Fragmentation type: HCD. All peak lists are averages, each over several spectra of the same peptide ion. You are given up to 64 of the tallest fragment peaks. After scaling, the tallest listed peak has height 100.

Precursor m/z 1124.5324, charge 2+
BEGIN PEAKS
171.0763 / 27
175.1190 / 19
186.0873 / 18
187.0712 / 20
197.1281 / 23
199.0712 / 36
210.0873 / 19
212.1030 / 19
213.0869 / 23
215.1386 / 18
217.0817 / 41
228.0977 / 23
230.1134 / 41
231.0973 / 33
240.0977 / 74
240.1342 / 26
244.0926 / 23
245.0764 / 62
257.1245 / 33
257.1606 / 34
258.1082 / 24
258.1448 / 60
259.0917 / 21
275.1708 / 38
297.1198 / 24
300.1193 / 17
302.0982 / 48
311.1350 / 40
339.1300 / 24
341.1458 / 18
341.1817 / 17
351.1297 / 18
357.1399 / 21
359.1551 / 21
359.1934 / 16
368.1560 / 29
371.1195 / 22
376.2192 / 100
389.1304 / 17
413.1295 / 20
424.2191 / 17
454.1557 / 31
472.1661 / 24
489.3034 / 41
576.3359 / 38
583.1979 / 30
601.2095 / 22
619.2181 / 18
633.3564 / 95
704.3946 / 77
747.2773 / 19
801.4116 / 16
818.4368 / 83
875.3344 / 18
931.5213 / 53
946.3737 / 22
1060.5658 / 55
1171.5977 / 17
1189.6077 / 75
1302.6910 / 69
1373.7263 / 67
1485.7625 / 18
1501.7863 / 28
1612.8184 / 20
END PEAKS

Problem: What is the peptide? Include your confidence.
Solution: N[+0.9840]EGSTEQQALEELNAGSLTQK
Reliability: high, 99%

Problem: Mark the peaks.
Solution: 186.0873 = int(NA) | 187.0712 = int(EG) | 197.1281 = int(LT-H2O) | 212.1030 = int(TQ-H2O) | 213.0869 = int(TE-H2O) | 215.1386 = int(LT) | 217.0817 = a2+ | 230.1134 = int(TQ) | 231.0973 = int(TE) | 240.0977 = int(EQ-H2O) | 245.0764 = b2+ | 257.1245 = int(QQ) | 257.1606 = y2-H2O+ | 258.1082 = int(EQ) | 258.1448 = y2-NH3+ | 259.0917 = int(EE) | 275.1708 = y2+ | 302.0982 = b3+ | 341.1458 = int(TEQ-H2O) | 359.1551 = int(TEQ) | 359.1934 = y3-NH3+ | 371.1195 = b4-H2O+ | 376.2192 = y3+ | 389.1304 = b4+ | 472.1661 = b5-H2O+ | 489.3034 = y4+ | 576.3359 = y5+ | 601.2095 = b6-H2O+ | 619.2181 = b6+ | 633.3564 = y6+ | 704.3946 = y7+ | 747.2773 = b7+ | 801.4116 = y8-NH3+ | 818.4368 = y8+ | 875.3344 = b8+ | 931.5213 = y9+ | 946.3737 = b9+ | 1060.5658 = y10+ | 1171.5977 = y11-H2O+ | 1189.6077 = y11+ | 1302.6910 = y12+ | 1373.7263 = y13+ | 1501.7863 = y14+ | 1612.8184 = y15-NH3+

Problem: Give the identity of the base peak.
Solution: The peak at m/z 376.2192 is y3+: the last 3 residues (TQK), charge 1+.

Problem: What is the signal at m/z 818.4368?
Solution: Assignment for m/z 818.4368: y8+, i.e. the last 8 residues (NAGSLTQK), charge 1+.